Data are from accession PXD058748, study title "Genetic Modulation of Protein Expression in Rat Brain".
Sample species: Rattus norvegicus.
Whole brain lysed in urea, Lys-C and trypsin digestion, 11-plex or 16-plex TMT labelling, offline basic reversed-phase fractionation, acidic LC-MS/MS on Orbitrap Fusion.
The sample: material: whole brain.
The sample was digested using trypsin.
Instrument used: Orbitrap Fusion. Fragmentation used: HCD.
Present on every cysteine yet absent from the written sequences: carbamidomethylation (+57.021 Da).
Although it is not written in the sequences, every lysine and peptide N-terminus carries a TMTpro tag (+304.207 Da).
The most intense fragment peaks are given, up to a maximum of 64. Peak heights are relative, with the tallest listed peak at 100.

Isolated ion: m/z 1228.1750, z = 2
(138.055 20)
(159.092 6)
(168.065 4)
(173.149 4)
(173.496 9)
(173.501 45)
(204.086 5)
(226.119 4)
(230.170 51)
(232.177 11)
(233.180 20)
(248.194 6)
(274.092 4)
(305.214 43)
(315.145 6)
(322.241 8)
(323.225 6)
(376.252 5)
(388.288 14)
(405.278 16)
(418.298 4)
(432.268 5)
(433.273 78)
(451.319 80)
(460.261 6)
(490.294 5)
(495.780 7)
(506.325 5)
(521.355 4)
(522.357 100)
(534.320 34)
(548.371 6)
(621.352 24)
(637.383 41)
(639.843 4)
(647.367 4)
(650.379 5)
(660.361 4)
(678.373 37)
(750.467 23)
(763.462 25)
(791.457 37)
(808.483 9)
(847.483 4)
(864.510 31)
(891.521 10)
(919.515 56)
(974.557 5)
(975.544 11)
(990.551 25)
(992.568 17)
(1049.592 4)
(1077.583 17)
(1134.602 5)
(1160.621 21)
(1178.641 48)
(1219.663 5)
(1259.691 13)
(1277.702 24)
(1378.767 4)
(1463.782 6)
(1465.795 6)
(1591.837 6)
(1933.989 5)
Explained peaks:
451.319  y1 +K
522.357  y2 +A
637.383  y3 +D
750.467  y4 +L
864.510  y5 +N
992.568  y6 +Q
1378.767  y9 +TVW
1465.795  y10 +S
433.273  b1 +Q
534.320  b2 +T
621.352  b3 +S
678.373  b4 +G
791.457  b5 +L
919.515  b6 +Q
990.551  b7 +A
1077.583  b8 +S
1178.641  b9 +T
1277.702  b10 +V
1463.782  b11 +W
1591.837  b12 +Q
1933.989  b15 +NLD
847.483  y5-NH3
974.557  y6-H2O
975.544  y6-NH3
660.361  b4-H2O
1160.621  b9-H2O
1259.691  b10-H2O
405.278  a1
506.325  a2
650.379  a4
763.462  a5
891.521  a6
1049.592  a8
1219.663  p-NH3 2+
315.145  internal-WQ
159.092  Imm-W
305.214  tag ion
Best hit: QTSGLQASTVWQNLDAK, probability 0.99
Modified residues: only the fixed ones | Chemical formula: C95[13C]14H177N25[15N]4O34 | Calculated monoisotopic mass: 2454.3364 Da | Share of listed intensity explained: 76% | Bond coverage: 16 of 16 | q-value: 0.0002 | Source protein: Roundabout guidance receptor 2 (Robo2, A0ABK0LCL0) | Location: 674-690